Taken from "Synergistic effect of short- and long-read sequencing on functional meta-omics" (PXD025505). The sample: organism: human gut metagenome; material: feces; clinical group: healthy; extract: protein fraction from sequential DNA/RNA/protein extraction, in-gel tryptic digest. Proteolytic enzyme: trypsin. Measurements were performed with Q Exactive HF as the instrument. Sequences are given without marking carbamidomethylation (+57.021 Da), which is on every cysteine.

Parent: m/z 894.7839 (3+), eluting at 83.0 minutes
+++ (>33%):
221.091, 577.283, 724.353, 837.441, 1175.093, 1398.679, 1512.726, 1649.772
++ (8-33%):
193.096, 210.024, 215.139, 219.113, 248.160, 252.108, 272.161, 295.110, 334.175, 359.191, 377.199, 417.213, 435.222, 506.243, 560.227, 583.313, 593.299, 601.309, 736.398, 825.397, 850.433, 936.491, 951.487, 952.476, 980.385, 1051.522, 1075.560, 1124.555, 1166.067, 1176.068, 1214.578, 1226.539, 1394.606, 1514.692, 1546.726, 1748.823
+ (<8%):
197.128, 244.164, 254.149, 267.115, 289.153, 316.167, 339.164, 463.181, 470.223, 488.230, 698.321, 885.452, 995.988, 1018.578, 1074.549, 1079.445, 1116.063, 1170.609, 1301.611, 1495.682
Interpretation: YGITGVTEIVHNPSYDVLFAEETK (99%)
Formula: C122H184N28O40 | Theoretical neutral mass: 2681.3225 Da | Error: +2.8 ppm | Share of listed intensity explained: 70% | Bonds covered: 18 of 23 | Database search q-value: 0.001 | Measured neutral mass: 2681.330 Da
Labelled peaks:
a2: 193.096
IT-H2O internal: 197.128
IT internal: 215.139
FA internal: 219.113
b2: 221.091
y2: 248.160
HN internal: 252.108
GIT-H2O internal: 254.149
GIT internal: 272.161
b3-H2O: 316.167
b3: 334.175
y3-H2O: 359.191
y3: 377.199
b4-H2O: 417.213
b4: 435.222
PSYD internal: 463.181
y4-H2O: 488.230
y4: 506.243
y5: 577.283
y6: 724.353
y14^2+: 825.397
y7: 837.441
y8: 936.491
y17^2+: 995.988
y9: 1051.522
y20-NH3^2+: 1116.063
y20^2+: 1124.555
y21-H2O^2+: 1166.067
b11: 1170.609
y21^2+: 1175.093
y10: 1214.578
y11: 1301.611
y12: 1398.679
y13-NH3: 1495.682
y13: 1512.726
y14: 1649.772
y15: 1748.823